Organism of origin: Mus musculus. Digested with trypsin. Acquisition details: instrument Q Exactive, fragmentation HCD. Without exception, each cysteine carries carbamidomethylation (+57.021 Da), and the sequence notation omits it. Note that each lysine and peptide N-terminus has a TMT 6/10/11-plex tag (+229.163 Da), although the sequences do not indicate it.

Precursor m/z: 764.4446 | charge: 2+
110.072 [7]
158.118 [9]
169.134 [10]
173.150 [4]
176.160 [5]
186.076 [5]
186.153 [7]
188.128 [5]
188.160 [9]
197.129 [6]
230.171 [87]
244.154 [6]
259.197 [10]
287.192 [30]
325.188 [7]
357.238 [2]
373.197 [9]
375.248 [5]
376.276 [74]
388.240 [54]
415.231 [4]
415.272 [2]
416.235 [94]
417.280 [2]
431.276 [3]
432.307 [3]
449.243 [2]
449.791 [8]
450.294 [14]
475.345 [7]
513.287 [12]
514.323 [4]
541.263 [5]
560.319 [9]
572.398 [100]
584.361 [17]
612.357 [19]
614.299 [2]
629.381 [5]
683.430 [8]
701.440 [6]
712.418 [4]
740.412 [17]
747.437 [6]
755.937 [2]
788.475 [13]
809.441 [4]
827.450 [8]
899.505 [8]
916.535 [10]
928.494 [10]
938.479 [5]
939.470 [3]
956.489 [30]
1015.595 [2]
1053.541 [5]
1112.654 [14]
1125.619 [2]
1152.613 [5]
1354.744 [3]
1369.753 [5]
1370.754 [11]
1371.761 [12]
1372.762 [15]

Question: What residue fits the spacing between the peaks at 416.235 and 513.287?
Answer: The spacing of 97.052 matches proline (P), whose residue mass is 97.053.

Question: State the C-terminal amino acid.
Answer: Lysine (K)

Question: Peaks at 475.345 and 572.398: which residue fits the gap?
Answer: The gap amounts to 97.053; the matching residue is proline (P) at residue mass 97.053.

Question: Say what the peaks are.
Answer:
- y1, 376.276
- y2, 475.345
- y3, 572.398
- y4, 701.440
- y5, 788.475
- y6, 916.535
- y7, 1015.595
- y8, 1112.654
- b1, 287.192
- b2, 416.235
- b3, 513.287
- b4, 612.357
- b5, 740.412
- b6, 827.450
- b7, 956.489
- b8, 1053.541
- b9, 1152.613
- y4-H2O, 683.430
- y6-NH3, 899.505
- b6-H2O, 809.441
- b7-H2O, 938.479
- b7-NH3, 939.470
- a1, 259.197
- a2, 388.240
- a4, 584.361
- a5, 712.418
- a7, 928.494
- precursor-NH3++, 755.937
- internal PV-CO, 169.134
- internal PV, 197.129
- internal PVQ, 325.188
- internal PVQSE, 541.263
- whole tag, 230.171

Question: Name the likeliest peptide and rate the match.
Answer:
#1 GEPVQSEPVK [99%]

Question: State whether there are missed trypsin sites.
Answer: Zero missed sites.

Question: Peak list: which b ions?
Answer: b1, b2, b3, b4, b5, b6, b7, b8 and b9.

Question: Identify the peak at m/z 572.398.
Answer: The peak at m/z 572.398 is y3: the last 3 residues (PVK), charge 1+.